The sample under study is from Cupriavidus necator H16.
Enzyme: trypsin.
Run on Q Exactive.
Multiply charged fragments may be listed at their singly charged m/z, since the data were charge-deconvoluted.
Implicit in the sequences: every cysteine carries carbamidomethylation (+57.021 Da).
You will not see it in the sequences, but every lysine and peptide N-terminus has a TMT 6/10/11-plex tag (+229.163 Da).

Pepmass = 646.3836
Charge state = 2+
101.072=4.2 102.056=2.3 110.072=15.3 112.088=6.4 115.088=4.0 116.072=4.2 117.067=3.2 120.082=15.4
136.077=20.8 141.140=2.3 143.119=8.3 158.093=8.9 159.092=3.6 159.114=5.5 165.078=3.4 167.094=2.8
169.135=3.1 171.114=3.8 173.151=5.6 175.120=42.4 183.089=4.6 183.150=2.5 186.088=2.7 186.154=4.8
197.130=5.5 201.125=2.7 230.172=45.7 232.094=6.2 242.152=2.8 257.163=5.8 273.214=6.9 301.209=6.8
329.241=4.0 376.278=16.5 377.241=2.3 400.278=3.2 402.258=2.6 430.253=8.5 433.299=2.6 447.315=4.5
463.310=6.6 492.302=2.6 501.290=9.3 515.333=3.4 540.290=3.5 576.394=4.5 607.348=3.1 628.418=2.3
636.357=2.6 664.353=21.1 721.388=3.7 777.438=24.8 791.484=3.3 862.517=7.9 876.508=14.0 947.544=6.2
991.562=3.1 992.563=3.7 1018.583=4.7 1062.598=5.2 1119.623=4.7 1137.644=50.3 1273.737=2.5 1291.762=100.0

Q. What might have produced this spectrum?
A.
1. AEAYIVAAVR, confident

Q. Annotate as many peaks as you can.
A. 102.056 = immonium E, 112.088 = immonium R-NH3, 136.077 = immonium Y, 158.093 = y1-NH3+, 175.120 = y1+, 230.172 = whole tag, 242.152 = int VAA, 257.163 = y2-NH3+, 273.214 = a1+, 301.209 = b1+, 402.258 = a2+, 430.253 = b2+, 501.290 = b3+, 515.333 = y5+, 628.418 = y6+, 636.357 = a4+, 664.353 = b4+, 777.438 = b5+, 791.484 = y7+, 862.517 = y8+, 876.508 = b6+, 947.544 = b7+, 991.562 = y9+, 992.563 = y9+ iso1, 1018.583 = b8+, 1291.762 = parent+

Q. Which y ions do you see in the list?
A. y1, y5, y6, y7, y8 and y9.

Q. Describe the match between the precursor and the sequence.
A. Calc. m/z 646.3822, error +2.1 ppm.

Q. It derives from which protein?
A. Acetyl-CoA C-acyltransferase (H16_B0759, Q0K368), residues 2 to 11.

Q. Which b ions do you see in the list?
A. b1, b2, b3, b4, b5, b6, b7 and b8.